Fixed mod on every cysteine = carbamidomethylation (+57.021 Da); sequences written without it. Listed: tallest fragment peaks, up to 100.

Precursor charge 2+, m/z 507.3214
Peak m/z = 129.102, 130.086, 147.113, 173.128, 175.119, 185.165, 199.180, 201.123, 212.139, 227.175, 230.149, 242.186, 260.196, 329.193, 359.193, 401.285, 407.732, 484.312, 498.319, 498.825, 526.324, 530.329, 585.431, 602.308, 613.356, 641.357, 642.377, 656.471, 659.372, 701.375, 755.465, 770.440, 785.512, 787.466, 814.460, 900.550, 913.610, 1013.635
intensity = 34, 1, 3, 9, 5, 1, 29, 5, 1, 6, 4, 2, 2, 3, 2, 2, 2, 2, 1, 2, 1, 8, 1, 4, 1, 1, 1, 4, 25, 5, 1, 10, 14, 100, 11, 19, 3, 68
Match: LIKEELIR
Match confidence: 95%
Modifications: none | Cleavages seen: 6 of 7 | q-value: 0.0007 | Residues the ladder does not order: none
Matched peaks: 175.119 -> y1 | 401.285 -> y3 | 530.329 -> y4 | 659.372 -> y5 | 787.466 -> y6 | 900.550 -> y7 | 227.175 -> b2 | 484.312 -> b4 | 613.356 -> b5 | 641.357 -> y5-18 | 770.440 -> y6-17 | 199.180 -> a2 | 498.319 -> prec-18(2+) | 1013.635 -> prec | 242.186 -> int IK

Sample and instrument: Sample: Homo sapiens. DSP-crosslinked HCT116 lysates; antibody pull-down on protein G magnetic beads, on-column trypsin digestion, C18 StageTips; 50 cm PepMap column, 140 min gradient, Q Exactive Plus, data-dependent top-10 HCD; MaxQuant/Andromeda peak lists. Digested with trypsin. MS used: Q Exactive Plus. These are deconvoluted peaks, so an ion of higher charge, the precursor included, can appear at its 1+ m/z.